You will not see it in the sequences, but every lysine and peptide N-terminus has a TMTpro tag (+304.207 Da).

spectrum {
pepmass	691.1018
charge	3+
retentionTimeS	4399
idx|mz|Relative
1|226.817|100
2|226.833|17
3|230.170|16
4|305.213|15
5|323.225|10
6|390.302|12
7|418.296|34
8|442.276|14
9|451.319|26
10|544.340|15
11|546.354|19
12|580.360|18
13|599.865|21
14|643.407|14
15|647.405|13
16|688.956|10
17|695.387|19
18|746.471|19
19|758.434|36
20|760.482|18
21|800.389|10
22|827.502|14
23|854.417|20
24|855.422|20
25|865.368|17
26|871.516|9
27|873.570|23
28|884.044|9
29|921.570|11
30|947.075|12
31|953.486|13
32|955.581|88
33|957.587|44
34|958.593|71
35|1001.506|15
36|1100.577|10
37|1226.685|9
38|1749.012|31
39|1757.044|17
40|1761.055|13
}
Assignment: LQTLLAKDEK
Reliability: near certain, 99%
Modified residues: only the fixed ones; Calculated mass: 2070.2870 Da; Precursor mass error: -1.7 ppm; Matched intensity: 29%; Bonds covered: 8 of 9; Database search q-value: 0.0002; Protein match: N-acetylmuramoyl-L-alanine amidase (amiC, Q6MJS0); Measured neutral mass: 2070.284 Da; Residues the ladder does not order: A6-K7
Marked peaks: 418.296 -> b1; 451.319 -> y1; 873.570 -> b5; 599.865 -> y5++; 695.387 -> y3; 746.471 -> b8++; 546.354 -> b2; 760.482 -> b4; 580.360 -> y2; 305.213 -> intact tag; 827.502 -> y9++; 647.405 -> b3; 390.302 -> a1; 688.956 -> b7++

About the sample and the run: In terms of species, the sample is from Bdellovibrio bacteriovorus HD100. Digestion enzyme: trypsin. The data come from Orbitrap Fusion Lumos.